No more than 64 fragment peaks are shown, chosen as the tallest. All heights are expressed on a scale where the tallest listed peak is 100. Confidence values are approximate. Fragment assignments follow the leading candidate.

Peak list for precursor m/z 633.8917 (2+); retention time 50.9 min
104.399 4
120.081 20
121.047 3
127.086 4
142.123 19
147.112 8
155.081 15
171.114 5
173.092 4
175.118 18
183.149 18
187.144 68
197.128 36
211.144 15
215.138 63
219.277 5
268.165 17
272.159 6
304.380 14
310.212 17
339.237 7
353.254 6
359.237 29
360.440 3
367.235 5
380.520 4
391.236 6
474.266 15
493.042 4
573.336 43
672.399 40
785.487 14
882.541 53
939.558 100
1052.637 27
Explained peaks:
  175.118 y1 +R
  359.237 y3 +AL
  474.266 y4 +D
  573.336 y5 +V
  672.399 y6 +V
  785.487 y7 +L
  882.541 y8 +P
  939.558 y9 +G
  1052.637 y10 +I
  215.138 b2 +IT
  197.128 b2-H2O
  310.212 b3-H2O
  367.235 b4-H2O
  187.144 a2
  127.086 int. GP-CO
  155.081 int. GP
  171.114 int. IG
  183.149 int. PL-CO
  211.144 int. PL
  268.165 int. IGP
  272.159 int. TIG
Best candidate: ITIGPLVVDALR - secure, 99%
PTMs: none
Molecular formula: C58H103N15O16
Calculated monoisotopic mass: 1265.7707 Da
Neutral mass: 1265.769 Da
Residues whose order the peaks leave open: I1-T2, A10-L11

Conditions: Sampled organism(s): Prorocentrum donghaiense. Metaproteomic comparison of field-collected cells of the bloom-forming marine dinoflagellate Prorocentrum donghaiense at non-bloom, mid-bloom and late-bloom stages, asking how high biomass growth is sustained under low CO2 and inorganic nutrients. The deposited runs appear to be high-pH fractions of peptide samples. Conditions of this sample: material: cells (field phytoplankton); setting: coastal sea, dinoflagellate bloom area; extract: tryptic peptides, high-pH reversed-phase fraction. Digest: trypsin. Instrument: Q Exactive HF, HCD.